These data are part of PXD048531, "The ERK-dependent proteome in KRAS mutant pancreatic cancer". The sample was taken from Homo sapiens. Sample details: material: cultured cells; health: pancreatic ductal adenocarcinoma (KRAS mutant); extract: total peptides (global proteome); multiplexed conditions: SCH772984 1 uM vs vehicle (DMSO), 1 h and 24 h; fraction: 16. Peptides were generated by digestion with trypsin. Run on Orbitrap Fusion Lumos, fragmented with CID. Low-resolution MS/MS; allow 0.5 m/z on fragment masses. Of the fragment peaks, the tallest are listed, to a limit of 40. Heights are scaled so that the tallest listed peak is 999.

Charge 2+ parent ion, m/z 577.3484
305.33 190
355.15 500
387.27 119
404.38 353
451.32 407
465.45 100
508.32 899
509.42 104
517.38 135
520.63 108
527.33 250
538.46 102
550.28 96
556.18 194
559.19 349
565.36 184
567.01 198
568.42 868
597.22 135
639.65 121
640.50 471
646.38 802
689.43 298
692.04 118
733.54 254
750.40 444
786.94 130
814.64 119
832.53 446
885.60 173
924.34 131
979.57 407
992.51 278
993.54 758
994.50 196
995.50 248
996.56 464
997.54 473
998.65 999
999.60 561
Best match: [TMTpro]-VLESVFR
How sure: near certain
PTMs: a TMTpro tag on the N-terminus; Theoretical neutral mass: 1152.6827 Da; Precursor mass error: -0.4 ppm; Explained intensity: 36%; Cleavages seen: 6 of 6; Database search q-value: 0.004; Organism: Homo sapiens; Order not shown by the fragments: none
Explained peaks: 404.38 [b1]; 508.32 [y4]; 509.42 [y4 M+1]; 517.38 [b2]; 568.42 [precursor-H2O^2+]; 646.38 [b3]; 733.54 [b4]; 750.40 [y6]; 832.53 [b5]; 979.57 [b6]